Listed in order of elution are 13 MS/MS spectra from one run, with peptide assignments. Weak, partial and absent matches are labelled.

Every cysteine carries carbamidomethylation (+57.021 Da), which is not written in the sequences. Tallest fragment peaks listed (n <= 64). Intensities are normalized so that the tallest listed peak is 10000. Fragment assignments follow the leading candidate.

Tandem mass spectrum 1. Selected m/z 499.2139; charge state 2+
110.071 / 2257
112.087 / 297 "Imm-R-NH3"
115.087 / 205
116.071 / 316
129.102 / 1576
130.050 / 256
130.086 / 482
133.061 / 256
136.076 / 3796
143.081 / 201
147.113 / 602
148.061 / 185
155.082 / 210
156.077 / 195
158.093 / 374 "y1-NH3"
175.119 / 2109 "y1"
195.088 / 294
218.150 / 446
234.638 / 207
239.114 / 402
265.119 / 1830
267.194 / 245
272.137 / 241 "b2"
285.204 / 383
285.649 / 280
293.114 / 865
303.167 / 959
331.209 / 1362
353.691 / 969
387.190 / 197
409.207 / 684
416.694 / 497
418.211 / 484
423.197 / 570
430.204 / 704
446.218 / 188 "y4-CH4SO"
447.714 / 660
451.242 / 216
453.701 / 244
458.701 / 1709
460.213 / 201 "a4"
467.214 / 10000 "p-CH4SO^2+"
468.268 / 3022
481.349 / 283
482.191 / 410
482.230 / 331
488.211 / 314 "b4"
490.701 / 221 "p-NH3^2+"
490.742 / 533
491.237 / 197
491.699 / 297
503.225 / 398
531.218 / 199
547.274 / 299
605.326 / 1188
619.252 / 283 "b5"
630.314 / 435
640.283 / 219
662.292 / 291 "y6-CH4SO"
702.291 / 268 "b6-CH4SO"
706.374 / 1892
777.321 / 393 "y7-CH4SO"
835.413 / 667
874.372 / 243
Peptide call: RDSEMM(ox)GR 80% / RDSEM(ox)MGR 10%

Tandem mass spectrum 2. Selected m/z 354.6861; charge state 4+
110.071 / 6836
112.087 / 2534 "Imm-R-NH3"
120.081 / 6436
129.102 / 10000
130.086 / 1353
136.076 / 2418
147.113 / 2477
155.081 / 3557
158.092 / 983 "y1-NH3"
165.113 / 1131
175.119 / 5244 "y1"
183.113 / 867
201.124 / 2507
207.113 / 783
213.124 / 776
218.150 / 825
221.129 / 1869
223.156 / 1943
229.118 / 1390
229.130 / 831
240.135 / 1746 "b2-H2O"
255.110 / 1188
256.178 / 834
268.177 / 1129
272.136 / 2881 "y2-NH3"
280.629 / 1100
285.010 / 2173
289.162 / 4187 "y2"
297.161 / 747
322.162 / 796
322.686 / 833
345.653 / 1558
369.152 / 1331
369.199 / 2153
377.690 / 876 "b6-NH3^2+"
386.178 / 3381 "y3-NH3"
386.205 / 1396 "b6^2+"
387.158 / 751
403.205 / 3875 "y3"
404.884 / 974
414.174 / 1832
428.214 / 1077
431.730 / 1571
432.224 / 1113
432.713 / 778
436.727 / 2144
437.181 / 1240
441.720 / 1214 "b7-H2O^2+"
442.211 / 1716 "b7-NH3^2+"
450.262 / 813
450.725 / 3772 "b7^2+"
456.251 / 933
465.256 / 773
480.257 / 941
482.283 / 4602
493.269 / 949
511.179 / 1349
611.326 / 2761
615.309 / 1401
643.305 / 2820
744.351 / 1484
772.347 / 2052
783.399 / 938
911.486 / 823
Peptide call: KEVEREELNNR 99%
Formula: C57H98N20O22; Monoisotopic mass: 1414.7165 Da; Bonds covered: 5 of 10

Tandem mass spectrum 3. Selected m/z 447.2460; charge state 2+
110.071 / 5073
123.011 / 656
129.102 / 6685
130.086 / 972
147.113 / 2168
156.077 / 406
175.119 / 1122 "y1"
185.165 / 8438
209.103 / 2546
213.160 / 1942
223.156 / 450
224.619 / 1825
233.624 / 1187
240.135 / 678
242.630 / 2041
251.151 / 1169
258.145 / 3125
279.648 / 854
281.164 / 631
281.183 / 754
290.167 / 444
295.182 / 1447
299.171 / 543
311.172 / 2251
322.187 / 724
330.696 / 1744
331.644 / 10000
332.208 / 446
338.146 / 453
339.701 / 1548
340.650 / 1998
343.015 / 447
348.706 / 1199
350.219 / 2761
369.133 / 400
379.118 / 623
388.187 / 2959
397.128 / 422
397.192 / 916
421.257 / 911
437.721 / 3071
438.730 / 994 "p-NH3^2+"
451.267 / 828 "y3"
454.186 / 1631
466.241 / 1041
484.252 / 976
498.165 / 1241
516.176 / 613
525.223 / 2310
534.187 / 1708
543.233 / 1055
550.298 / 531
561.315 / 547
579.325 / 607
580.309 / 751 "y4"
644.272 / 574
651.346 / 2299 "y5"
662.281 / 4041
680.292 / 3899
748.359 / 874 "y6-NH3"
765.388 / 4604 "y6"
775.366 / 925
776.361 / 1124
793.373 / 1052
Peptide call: KNAEYLR 90%
Formula: C39H64N12O12; Monoisotopic mass: 892.4767 Da; Bonds covered: 5 of 6

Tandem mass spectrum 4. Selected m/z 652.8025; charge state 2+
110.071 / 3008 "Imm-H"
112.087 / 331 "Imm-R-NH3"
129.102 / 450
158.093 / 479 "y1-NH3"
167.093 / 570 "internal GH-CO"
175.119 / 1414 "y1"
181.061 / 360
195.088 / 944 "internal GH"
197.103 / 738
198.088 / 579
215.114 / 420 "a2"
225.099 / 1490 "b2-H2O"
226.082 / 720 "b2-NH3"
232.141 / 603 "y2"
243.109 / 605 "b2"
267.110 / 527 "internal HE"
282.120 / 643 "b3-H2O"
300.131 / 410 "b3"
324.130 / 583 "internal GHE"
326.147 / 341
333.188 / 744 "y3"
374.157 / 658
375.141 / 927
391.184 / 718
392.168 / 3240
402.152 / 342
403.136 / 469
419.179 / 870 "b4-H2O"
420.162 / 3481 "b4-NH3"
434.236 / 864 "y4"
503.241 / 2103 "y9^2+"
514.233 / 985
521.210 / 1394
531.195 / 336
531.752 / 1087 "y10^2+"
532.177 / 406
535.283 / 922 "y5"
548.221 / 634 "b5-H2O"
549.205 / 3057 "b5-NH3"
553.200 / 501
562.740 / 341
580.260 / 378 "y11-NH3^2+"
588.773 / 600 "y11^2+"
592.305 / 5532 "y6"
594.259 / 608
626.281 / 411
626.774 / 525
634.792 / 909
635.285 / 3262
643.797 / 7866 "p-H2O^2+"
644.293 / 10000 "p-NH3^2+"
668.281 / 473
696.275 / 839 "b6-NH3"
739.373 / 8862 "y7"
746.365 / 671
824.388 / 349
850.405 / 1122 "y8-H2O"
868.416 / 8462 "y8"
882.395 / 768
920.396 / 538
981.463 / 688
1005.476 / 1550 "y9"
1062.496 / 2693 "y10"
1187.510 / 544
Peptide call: QNGHEFGTTTGR 99%
Formula: C53H81N19O20; Monoisotopic mass: 1303.5905 Da; Bonds covered: 11 of 11

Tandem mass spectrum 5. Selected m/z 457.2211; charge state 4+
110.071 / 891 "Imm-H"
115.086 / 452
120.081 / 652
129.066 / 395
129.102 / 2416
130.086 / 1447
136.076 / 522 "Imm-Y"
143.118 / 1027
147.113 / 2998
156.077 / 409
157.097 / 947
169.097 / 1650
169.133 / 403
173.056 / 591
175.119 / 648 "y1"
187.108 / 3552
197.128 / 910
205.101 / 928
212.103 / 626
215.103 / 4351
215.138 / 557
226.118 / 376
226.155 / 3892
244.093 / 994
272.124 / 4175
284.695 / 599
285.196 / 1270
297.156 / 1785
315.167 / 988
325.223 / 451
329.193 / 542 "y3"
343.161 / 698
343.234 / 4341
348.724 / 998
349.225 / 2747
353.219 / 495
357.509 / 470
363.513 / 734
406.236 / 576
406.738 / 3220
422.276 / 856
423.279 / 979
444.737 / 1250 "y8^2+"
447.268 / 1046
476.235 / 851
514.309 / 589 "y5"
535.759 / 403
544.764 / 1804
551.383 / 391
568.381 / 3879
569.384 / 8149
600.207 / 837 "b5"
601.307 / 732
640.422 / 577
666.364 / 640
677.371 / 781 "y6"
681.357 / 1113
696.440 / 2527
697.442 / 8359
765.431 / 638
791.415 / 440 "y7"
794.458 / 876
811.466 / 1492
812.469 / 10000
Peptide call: AM(ox)HEDPQIPNYGKPGR 90%
Formula: C78H120N24O25S; Monoisotopic mass: 1824.8577 Da; Bonds covered: 7 of 15

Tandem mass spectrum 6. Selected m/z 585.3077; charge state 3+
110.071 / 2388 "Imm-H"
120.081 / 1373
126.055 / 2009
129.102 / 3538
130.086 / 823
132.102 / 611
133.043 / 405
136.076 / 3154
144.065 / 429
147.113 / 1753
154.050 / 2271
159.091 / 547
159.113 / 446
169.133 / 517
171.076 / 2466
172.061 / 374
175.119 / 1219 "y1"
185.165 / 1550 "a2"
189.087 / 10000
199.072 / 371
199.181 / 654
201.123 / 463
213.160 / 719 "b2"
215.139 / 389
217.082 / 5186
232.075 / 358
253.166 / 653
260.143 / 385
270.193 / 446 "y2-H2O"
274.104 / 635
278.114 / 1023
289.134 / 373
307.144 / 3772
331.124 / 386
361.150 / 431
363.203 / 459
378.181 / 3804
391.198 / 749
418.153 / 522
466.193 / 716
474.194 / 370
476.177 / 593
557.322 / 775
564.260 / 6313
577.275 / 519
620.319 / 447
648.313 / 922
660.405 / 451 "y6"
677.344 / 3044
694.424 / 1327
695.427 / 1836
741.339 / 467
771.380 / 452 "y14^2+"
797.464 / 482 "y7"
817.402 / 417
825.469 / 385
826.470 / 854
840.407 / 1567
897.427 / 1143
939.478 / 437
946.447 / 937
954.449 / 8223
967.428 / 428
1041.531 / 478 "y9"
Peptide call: IVASNDLDEHTISAIR 90%
Formula: C74H124N22O27; Monoisotopic mass: 1752.9006 Da; Bonds covered: 5 of 15
Apparently also in the isolation window: SEGGYIWACK, 2+, precursor 585.77. Ions: 147.113: y1; 217.082: b2; 274.104: b3; 307.144: y2; 331.124: b4; 378.181: y3; 564.260: y4; 677.344: y5; 840.407: y6; 897.427: y7; 954.449: y8

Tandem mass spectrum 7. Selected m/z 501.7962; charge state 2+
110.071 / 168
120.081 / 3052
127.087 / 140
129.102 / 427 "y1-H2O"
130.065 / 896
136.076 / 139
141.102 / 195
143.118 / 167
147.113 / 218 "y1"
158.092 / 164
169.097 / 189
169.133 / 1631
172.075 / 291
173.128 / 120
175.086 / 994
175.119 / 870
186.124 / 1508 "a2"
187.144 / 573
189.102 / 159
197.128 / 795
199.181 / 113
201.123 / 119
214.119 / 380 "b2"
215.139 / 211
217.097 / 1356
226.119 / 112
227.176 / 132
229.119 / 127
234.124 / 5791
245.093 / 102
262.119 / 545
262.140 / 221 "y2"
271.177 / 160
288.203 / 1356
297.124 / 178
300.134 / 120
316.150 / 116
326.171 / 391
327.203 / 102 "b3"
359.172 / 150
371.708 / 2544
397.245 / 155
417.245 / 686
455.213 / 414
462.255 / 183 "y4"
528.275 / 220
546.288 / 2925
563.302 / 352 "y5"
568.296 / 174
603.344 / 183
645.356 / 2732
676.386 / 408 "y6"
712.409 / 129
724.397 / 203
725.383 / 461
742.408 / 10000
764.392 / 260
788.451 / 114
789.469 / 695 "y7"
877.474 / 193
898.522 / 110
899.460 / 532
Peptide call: NVLLTSIDK 90%
Formula: C44H79N11O15; Monoisotopic mass: 1001.5757 Da; Bonds covered: 6 of 8
Apparently also in the isolation window: NFPVEELR, 2+, precursor 502.26. Ions: 175.119: y1; 262.119: b2; 288.203: y2; 359.172: b3; 417.245: y3; 546.288: y4; 645.356: y5; 742.408: y6

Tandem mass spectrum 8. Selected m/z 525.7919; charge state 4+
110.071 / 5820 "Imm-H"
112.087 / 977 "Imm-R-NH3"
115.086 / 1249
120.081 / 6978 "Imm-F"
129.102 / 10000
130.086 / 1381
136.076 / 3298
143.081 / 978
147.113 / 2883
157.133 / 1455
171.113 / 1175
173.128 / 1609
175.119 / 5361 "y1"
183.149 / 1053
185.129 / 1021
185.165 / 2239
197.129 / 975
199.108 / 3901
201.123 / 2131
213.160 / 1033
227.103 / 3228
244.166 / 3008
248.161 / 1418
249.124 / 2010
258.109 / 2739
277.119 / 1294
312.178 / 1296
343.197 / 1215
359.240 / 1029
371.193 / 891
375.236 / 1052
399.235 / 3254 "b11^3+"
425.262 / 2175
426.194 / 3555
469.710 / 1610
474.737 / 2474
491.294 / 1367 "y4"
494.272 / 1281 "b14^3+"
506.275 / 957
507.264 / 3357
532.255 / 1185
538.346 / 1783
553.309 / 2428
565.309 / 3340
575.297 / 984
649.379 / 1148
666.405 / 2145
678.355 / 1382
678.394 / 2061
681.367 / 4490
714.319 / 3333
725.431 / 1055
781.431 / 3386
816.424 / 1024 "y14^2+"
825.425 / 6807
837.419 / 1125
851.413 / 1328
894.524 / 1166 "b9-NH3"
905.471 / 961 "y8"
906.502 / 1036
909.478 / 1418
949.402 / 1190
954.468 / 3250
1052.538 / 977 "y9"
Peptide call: KLAGVLTDLHFSPTETSKR 90%
Formula: C93H154N26O29; Monoisotopic mass: 2099.1375 Da; Bonds covered: 6 of 18

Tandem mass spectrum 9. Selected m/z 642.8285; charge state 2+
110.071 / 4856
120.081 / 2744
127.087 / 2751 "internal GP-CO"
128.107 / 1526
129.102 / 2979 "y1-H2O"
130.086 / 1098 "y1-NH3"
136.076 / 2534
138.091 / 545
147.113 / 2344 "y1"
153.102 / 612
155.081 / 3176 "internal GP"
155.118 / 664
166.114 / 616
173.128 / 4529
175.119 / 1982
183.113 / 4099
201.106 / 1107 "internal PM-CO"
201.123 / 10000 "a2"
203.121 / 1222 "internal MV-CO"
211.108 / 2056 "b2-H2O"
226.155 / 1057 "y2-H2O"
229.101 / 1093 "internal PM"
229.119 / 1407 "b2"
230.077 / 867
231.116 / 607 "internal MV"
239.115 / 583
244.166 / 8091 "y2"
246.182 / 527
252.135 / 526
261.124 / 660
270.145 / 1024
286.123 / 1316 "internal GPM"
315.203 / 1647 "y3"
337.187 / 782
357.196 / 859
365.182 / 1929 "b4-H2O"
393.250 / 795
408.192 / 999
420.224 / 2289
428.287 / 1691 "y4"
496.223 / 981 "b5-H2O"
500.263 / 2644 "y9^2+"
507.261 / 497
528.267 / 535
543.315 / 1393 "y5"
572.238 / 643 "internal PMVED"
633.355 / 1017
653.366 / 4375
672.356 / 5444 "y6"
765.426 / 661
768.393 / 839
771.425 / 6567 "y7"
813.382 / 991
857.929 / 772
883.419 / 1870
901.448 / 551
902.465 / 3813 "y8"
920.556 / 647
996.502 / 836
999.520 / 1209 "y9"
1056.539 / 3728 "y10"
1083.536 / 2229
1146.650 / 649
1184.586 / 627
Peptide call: EVGPMVEDLAPK 99%
Formula: C56H93N13O19S; Monoisotopic mass: 1283.6431 Da; Bonds covered: 10 of 11

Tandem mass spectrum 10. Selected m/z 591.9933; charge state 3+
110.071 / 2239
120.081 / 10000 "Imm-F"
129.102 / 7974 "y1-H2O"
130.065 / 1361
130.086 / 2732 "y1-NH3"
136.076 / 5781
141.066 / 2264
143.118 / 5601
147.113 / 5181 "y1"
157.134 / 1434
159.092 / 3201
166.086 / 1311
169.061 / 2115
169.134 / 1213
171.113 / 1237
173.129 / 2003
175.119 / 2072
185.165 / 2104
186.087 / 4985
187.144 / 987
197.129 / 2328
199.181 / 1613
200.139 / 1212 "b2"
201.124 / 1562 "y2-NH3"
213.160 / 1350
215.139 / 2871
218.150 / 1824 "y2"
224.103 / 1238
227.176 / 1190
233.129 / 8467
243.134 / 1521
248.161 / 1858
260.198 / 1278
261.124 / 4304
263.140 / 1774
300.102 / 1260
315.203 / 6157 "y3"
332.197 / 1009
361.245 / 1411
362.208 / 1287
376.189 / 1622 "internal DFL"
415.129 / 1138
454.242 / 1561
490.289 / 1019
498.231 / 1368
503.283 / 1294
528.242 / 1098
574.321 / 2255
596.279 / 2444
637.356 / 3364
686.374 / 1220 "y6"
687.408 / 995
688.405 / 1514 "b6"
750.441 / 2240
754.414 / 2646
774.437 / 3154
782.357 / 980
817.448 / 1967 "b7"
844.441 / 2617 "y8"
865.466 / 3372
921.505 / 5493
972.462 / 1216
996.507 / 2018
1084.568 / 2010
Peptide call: AKDFLLEIGTEEIPAK 99%
Formula: C81H132N18O26; Monoisotopic mass: 1772.9560 Da; Bonds covered: 8 of 15

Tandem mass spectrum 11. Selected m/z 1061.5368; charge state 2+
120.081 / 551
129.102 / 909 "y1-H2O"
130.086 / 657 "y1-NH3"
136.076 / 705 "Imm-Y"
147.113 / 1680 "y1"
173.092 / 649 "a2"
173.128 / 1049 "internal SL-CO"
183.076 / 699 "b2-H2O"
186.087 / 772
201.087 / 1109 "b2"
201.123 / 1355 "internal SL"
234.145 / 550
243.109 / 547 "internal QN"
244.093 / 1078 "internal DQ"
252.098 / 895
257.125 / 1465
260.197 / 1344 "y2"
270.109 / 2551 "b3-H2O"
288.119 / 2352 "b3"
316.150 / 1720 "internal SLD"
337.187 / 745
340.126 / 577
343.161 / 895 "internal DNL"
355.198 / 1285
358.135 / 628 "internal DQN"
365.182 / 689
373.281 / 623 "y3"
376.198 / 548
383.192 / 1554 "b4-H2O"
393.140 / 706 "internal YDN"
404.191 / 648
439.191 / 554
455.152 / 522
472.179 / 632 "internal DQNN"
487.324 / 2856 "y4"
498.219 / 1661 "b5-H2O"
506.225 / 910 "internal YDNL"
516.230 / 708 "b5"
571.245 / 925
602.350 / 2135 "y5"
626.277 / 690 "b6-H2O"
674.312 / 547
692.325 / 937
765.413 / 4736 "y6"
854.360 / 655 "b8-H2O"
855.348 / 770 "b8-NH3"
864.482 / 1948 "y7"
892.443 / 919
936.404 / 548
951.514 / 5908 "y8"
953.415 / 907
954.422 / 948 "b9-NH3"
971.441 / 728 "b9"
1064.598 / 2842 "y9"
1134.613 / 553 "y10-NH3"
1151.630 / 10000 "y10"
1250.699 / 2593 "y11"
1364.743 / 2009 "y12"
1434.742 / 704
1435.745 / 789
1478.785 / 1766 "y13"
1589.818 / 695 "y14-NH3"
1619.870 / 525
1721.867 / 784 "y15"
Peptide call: EASLDQNNVSLSVYDNLIK 99%
Formula: C91H148N24O34; Monoisotopic mass: 2121.0590 Da; Bonds covered: 17 of 18

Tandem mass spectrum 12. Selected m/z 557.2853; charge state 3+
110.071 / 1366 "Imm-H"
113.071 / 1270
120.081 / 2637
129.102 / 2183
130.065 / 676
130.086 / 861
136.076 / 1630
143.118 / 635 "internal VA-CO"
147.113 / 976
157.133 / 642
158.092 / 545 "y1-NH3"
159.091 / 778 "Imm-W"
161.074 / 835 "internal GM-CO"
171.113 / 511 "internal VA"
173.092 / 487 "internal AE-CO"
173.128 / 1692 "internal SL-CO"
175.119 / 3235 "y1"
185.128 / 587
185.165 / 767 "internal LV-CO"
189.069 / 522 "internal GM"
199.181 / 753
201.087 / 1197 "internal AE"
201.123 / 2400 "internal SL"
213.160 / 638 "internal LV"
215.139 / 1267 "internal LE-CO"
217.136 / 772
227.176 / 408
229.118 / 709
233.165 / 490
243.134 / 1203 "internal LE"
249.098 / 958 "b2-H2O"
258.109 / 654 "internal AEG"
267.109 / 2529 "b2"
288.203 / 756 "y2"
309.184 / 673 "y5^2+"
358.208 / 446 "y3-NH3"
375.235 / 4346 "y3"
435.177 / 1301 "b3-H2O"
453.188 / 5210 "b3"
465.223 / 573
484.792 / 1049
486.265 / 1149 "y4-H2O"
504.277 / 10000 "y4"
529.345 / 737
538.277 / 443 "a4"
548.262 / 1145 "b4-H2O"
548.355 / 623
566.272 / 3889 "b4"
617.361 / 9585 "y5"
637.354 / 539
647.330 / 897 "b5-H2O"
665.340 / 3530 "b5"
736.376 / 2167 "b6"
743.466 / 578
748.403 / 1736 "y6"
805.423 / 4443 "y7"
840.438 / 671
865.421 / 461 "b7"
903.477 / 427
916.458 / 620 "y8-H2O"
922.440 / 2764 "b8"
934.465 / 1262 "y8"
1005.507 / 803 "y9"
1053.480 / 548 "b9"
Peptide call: EHWLVAEGMLESLR 99%
Formula: C74H116N20O22S; Monoisotopic mass: 1668.8294 Da; Bonds covered: 12 of 13

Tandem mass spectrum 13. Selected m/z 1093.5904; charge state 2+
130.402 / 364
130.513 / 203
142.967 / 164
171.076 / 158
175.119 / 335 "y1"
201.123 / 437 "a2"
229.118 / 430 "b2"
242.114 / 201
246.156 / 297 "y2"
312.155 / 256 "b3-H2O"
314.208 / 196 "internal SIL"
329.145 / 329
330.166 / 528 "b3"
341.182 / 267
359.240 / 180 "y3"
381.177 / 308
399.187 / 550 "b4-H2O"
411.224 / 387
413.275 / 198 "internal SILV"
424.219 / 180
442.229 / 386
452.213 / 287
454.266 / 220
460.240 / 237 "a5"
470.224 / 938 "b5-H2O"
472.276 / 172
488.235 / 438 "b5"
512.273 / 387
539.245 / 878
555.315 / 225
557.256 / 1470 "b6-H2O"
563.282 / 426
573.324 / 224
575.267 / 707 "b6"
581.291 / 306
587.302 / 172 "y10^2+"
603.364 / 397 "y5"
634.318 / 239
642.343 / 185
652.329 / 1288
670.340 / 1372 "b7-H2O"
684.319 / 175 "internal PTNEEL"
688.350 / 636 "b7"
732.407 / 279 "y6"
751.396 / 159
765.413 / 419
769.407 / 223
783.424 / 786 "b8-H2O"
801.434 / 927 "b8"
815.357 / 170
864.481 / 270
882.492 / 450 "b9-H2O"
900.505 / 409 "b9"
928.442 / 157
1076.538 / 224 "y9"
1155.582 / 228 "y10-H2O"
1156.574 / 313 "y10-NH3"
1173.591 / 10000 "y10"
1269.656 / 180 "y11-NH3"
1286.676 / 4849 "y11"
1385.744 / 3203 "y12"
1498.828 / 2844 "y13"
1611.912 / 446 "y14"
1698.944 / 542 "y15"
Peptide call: DLTSASILVIPTNEELMIAR 99%
Formula: C95H164N24O32S; Monoisotopic mass: 2185.1664 Da; Bonds covered: 14 of 19

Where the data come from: Proteolysis was carried out with trypsin. These are HCD spectra acquired on Orbitrap Exploris 480.